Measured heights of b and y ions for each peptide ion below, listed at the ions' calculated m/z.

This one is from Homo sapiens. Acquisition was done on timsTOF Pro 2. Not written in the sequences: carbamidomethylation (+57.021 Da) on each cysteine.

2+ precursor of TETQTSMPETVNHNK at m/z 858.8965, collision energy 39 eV
261.156 [16] [y2] 332.145 [77] [b3] 398.215 [38] [y3] 460.204 [30] [b4]
512.258 [79] [y4] 561.251 [70] [b5] 648.284 [68] [b6] 712.374 [66] [y6]
779.324 [35] [b7] 841.416 [13] [y7] 876.377 [68] [b8] 938.469 [100] [y8]
1069.510 [17] [y9] 1156.542 [29] [y10] 1257.589 [13] [y11] 1486.695 [26] [y13]

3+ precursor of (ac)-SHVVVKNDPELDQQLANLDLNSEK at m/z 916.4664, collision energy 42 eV
239.119 [27] [y4^2+] 267.109 [37] [b2] 363.187 [44] [y3] 366.177 [35] [b3]
461.243 [7] [b8^2+] 465.246 [32] [b4] 477.230 [22] [y4] 564.314 [54] [b5]
574.291 [35] [b10^2+] 590.314 [31] [y5] 622.828 [30] [y11^2+] 630.833 [32] [b11^2+]
686.857 [45] [y12^2+] 688.346 [39] [b12^2+] 705.341 [15] [y6] 744.370 [28] [y13^2+]
752.376 [52] [b13^2+] 800.912 [21] [y14^2+] 806.452 [14] [b7] 816.405 [100] [b14^2+]
818.425 [44] [y7] 872.947 [8] [b15^2+] 908.465 [36] [b16^2+] 913.960 [76] [y16^2+]
921.479 [55] [b8] 932.468 [59] [y8] 965.487 [29] [b17^2+] 1003.505 [52] [y9]
1022.029 [21] [b18^2+] 1079.542 [32] [b19^2+] 1092.543 [21] [y19^2+] 1116.589 [43] [y10]
1142.077 [29] [y20^2+] 1147.574 [24] [b10] 1191.611 [16] [y21^2+] 1193.106 [14] [b21^2+]
1241.145 [7] [y22^2+] 1244.648 [46] [y11] 1260.658 [18] [b11] 1372.707 [22] [y12]
1375.685 [7] [b12] 1487.734 [15] [y13] 1503.744 [14] [b13] 1631.802 [9] [b14]

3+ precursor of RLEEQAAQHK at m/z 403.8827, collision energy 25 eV
270.192 [18] [b2] 284.172 [17] [y2] 328.672 [64] [b5^2+] 399.235 [100] [b3]
483.267 [65] [y4] 528.278 [72] [b4] 554.305 [34] [y5] 656.336 [30] [b5]
682.363 [28] [y6] 727.373 [25] [b6] 798.410 [5] [b7] 811.406 [15] [y7]
926.469 [16] [b8]

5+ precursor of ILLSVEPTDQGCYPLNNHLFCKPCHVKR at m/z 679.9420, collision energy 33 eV
398.716 [55] [y6^2+] 462.763 [70] [y7^2+] 526.360 [53] [b5] 616.313 [88] [y9^2+]
655.403 [35] [b6] 672.855 [35] [y10^2+] 796.425 [100] [y6] 1042.027 [43] [y16^2+]
1150.554 [35] [y18^2+]

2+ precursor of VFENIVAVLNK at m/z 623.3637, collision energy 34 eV
247.144 [11] [b2] 374.240 [34] [y3] 473.308 [56] [y4] 490.230 [12] [b4]
544.345 [40] [y5] 643.414 [100] [y6]

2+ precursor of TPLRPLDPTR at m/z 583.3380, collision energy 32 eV
312.192 [7] [b3] 373.219 [100] [y3] 468.293 [17] [b4] 488.246 [19] [y4]
698.383 [19] [y6] 793.457 [99] [b7] 991.557 [22] [b9]

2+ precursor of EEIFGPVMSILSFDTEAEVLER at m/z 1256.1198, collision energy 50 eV
372.177 [40] [b3] 417.246 [69] [y3] 516.314 [60] [y4] 519.245 [16] [b4]
576.266 [88] [b5] 645.357 [82] [y5] 716.394 [34] [y6] 772.388 [93] [b7]
903.428 [52] [b8] 946.484 [100] [y8] 990.460 [55] [b9] 1061.511 [33] [y9]
1103.544 [16] [b10] 1208.579 [61] [y10] 1216.628 [40] [b11] 1295.611 [67] [y11]
1408.695 [40] [y12] 1608.812 [19] [y14]

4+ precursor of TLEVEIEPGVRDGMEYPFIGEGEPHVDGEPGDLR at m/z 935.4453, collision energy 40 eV
288.203 [43] [y2] 344.182 [100] [b3] 443.250 [90] [b4] 572.293 [67] [b5]
612.335 [86] [b11^2+] 685.377 [46] [b6] 689.323 [74] [y13^2+] 743.368 [26] [y7]
782.355 [49] [y15^2+] 814.419 [14] [b7] 960.958 [50] [y18^2+] 1088.535 [30] [b19^2+]
1191.575 [17] [y11] 1274.599 [83] [b23^2+] 1377.639 [11] [y13] 1441.189 [26] [b26^2+]
1676.787 [13] [y16]

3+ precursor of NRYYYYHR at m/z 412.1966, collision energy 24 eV
271.151 [29] [b2] 312.178 [59] [y2] 434.215 [59] [b3] 475.241 [100] [y3]
597.278 [50] [b4] 638.305 [27] [y4]

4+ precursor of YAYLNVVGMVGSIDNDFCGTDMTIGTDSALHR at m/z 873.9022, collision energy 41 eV
398.171 [20] [b3] 425.262 [39] [y3] 485.259 [41] [y9^2+] 496.299 [13] [y4]
535.783 [63] [y10^2+] 583.331 [59] [y5] 601.303 [45] [y11^2+] 625.298 [11] [b5]
698.358 [14] [y6] 709.341 [32] [y13^2+] 724.366 [24] [b6] 737.851 [39] [y14^2+]
799.406 [59] [y7] 817.867 [71] [y15^2+] 823.435 [53] [b7] 856.427 [80] [y8]
880.456 [38] [b8] 891.401 [29] [y16^2+] 948.914 [100] [y17^2+] 969.511 [13] [y9]
1005.936 [41] [y18^2+] 1011.497 [13] [b9] 1063.449 [51] [y19^2+] 1070.559 [48] [y10]
1110.565 [15] [b10] 1119.991 [40] [y20^2+] 1192.018 [29] [y22^2+] 1201.599 [53] [y11]
1241.552 [11] [y23^2+] 1316.626 [25] [y12] 1335.583 [25] [y25^2+] 1474.695 [11] [y14]

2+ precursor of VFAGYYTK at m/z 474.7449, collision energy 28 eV
248.160 [30] [y2] 411.224 [28] [y3] 574.287 [11] [y4] 631.309 [100] [y5]
702.346 [39] [y6] 849.414 [23] [y7]